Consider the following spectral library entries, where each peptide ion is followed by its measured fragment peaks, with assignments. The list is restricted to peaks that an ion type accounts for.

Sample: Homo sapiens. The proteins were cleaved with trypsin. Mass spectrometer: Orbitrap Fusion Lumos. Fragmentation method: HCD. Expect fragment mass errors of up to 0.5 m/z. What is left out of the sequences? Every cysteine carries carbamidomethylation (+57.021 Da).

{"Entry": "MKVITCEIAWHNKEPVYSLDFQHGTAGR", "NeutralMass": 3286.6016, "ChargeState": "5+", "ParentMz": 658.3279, "x": [159.0, 175.1, 260.1, 303.1, 359.3, 404.2, 461.3, 598.4, 602.5, 700.7, 726.3, 774.4, 873.4, 874.4, 988.4, 1351.6, 1547.9], "RelativeIntensity": [0.41, 0.31, 0.62, 0.26, 0.39, 0.38, 0.79, 0.74, 0.38, 0.27, 1.00, 0.41, 0.60, 0.27, 0.27, 0.42, 0.31], "ion": ["W immonium", "y1", "b2", "y3", "b3", "y4", "y5", "y6", "y16^3", "b17^3", "y7", "y14^2", "y8", "y8+i", "y9", "y12", "y14"]}
How sure: firm, 99%

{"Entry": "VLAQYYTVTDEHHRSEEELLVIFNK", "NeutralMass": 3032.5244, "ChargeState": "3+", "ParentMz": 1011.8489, "x": [185.1, 213.1, 261.1, 284.2, 408.2, 409.1, 521.2, 547.3, 620.3, 739.2, 940.4, 1048.5, 1094.5, 1148.6, 1151.0, 1230.3, 1257.6, 1311.9, 1411.7], "RelativeIntensity": [1.00, 0.89, 0.46, 0.18, 0.45, 0.12, 0.42, 0.14, 0.15, 0.12, 0.16, 0.21, 0.15, 0.25, 0.23, 0.12, 0.12, 0.17, 0.14], "ion": ["a2", "b2", "y2", "b3", "y3", "y3+i", "y4", "a5", "y5", "y12^2", "y15^2", "y17^2", "b18^2", "y19^2", "b19^2", "y20^2", "b21^2", "y21^2", "y23^2"]}
How sure: firm, 99%

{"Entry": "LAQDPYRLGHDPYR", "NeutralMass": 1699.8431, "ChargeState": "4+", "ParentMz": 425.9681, "x": [157.0, 175.0, 185.1, 338.1, 420.3, 435.3, 436.3, 550.3, 588.7, 637.4], "RelativeIntensity": [0.19, 0.42, 0.12, 0.06, 0.15, 1.00, 0.22, 0.05, 0.05, 0.25], "ion": ["a2 or y1-H2O", "y1", "b2", "y2", "y7-H2O^2", "y3", "y3+i", "y4", "y9^2", "y10^2"]}
How sure: firm, 99%